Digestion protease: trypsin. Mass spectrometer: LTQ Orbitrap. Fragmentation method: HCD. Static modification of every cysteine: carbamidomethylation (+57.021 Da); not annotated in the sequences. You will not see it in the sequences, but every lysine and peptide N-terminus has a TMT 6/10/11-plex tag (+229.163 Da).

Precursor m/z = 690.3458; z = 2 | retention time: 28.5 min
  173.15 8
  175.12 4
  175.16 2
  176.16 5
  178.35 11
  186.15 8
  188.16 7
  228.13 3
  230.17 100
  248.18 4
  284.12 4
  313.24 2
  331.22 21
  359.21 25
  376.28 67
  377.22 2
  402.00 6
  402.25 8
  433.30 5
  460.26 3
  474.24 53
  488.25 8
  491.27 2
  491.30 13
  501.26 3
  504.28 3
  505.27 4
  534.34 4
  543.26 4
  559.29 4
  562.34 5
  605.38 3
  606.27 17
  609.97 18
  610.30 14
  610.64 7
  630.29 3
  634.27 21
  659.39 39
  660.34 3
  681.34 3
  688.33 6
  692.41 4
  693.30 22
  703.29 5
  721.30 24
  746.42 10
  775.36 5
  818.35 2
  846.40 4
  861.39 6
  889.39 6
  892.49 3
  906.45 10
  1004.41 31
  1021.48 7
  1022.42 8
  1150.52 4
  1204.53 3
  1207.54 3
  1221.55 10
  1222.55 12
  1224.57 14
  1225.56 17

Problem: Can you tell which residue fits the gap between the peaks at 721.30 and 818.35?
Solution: The two peaks differ by 97.05; this matches proline (P), residue mass 97.05.

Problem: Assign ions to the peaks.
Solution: 376.28 -> y(1) +K | 491.30 -> y(2) +D | 562.34 -> y(3) +A | 659.39 -> y(4) +P | 746.42 -> y(5) +S | 906.45 -> y(6) +C | 1021.48 -> y(7) +D | 359.21 -> b(1) +E | 474.24 -> b(2) +D | 634.27 -> b(3) +C | 721.30 -> b(4) +S | 818.35 -> b(5) +P | 889.39 -> b(6) +A | 1004.41 -> b(7) +D | 703.29 -> b(4)-18 | 331.22 -> a(1) | 606.27 -> a(3) | 693.30 -> a(4) | 861.39 -> a(6) | 681.34 -> prec-18^2 | 284.12 -> internal-PAD | 230.17 -> cleaved tag

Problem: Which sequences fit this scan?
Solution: EDCSPADK, 0.90

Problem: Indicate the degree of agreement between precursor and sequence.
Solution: The computed m/z is 690.3475; the error is therefore -2.4 ppm.

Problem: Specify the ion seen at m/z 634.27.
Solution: It is b(3) at m/z 634.27: the first 3 residues (EDC), charge 1+.